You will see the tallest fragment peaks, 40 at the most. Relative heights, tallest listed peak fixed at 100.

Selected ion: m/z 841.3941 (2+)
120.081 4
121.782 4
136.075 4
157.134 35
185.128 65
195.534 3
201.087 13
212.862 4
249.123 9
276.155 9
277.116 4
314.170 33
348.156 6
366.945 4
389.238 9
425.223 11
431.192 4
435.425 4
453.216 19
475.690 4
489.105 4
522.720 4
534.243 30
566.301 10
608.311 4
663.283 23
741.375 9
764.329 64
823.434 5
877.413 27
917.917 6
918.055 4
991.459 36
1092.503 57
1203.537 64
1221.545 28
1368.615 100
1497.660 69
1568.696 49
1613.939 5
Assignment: IAEFT(fo)TNLTEEEEK 90%
Matched intensity: 86% | Bond coverage: 11 of 13 | Source protein: Myosin-9 (MYH9, P35579) | Species: Homo sapiens | Neutral mass: 1680.774 Da | Stretches of unproven order: E13-K14
Peaks accounted for: 120.081: imm(F); 157.134: a2; 185.128: b2; 201.087: internal AE; 249.123: internal EF-CO; 276.155: y2; 277.116: internal EF; 314.170: b3; 348.156: internal AEF; 534.243: y4; 663.283: y5; 764.329: y6; 877.413: y7; 991.459: y8; 1092.503: y9; 1203.537: y10-H2O; 1221.545: y10; 1368.615: y11; 1497.660: y12; 1568.696: y13

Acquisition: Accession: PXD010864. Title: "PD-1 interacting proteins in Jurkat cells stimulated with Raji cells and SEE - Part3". The origin of the sample is Homo sapiens. Sample conditions: strain: Jurkat T cells with Raji B cells; material: cell lysate; extract: Strep-Tactin affinity purification of PD-1 complexes. The digest was prepared with trypsin. Acquisition instrument: Orbitrap Fusion Lumos. The software merged each recognised isotope cluster into one peak at charge 1.